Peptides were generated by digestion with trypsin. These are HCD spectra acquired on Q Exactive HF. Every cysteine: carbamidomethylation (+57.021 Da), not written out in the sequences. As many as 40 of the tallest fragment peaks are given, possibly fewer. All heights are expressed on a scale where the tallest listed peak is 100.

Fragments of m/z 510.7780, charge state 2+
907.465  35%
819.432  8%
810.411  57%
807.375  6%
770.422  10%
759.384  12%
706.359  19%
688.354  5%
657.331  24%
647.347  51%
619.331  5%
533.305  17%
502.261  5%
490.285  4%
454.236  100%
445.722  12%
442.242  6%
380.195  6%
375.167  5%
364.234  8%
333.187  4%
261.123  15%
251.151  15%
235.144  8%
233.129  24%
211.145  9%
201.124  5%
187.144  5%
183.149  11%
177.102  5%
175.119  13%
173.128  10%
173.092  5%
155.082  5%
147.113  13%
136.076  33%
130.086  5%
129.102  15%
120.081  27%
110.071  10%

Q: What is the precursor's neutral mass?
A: Using (m/z − 1.00728) × 2, the mass is 1019.541 Da.

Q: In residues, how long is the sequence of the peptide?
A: The peptide has 9 residues.

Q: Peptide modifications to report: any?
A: No reportable modification.

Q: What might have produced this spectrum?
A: IPYNSLTGR
Assignment confidence: 0.99
Other contenders: n/a

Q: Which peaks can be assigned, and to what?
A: imm Y at 136.08, int. SL-CO at 173.13, y1 at 175.12, a2 at 183.15, int. SL at 201.12, b2 at 211.15, int. PY-CO at 233.13, int. PY at 261.12, y3 at 333.19, int. PYN at 375.17, y8-NH3++ at 445.72, y8++ at 454.24, prec-NH3++ at 502.26, y5 at 533.31, y6 at 647.35, y7 at 810.41, y8 at 907.47